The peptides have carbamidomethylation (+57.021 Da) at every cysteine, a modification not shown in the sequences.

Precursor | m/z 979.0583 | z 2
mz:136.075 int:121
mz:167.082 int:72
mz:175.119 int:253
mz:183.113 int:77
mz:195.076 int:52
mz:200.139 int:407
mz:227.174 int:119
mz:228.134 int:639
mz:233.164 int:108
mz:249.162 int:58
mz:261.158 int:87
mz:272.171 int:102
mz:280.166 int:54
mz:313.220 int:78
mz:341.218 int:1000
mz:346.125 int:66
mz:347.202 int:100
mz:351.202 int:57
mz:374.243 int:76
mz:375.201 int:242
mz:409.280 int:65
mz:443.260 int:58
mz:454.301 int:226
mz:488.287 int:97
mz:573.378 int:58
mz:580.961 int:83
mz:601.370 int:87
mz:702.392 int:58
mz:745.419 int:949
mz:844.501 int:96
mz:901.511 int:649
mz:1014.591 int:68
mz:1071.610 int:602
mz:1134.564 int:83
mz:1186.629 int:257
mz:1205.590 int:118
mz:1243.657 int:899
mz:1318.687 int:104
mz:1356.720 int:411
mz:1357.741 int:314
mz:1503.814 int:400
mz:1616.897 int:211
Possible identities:
- NLILFLGDGLGVPTVTATR (confidence 99%)
Calculated monoisotopic mass: 1956.1044 Da | Bonds covered: 11 of 18 | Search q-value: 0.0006 | Residues whose order the peaks leave open: N1-L2, G7-D8, G11-V12, P13-T16, A17-T18
Matched peaks: 175.119 (y1), 200.139 (a2), 227.174 (int(LI)), 228.134 (b2), 233.164 (int(LF-CO)), 261.158 (int(LF)), 313.220 (a3), 341.218 (b3), 347.202 (y3), 374.243 (int(ILF)), 454.301 (b4), 573.378 (a5), 601.370 (b5), 745.419 (y7), 901.511 (y9), 1014.591 (y10), 1071.610 (y11), 1243.657 (y13), 1503.814 (y15), 1616.897 (y16)

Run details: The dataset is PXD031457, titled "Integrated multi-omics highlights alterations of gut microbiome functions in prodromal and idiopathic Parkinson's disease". Recorded for this sample: organism: human gut metagenome; material: feces. Proteins were proteolysed with trypsin. Data were collected on Q Exactive HF.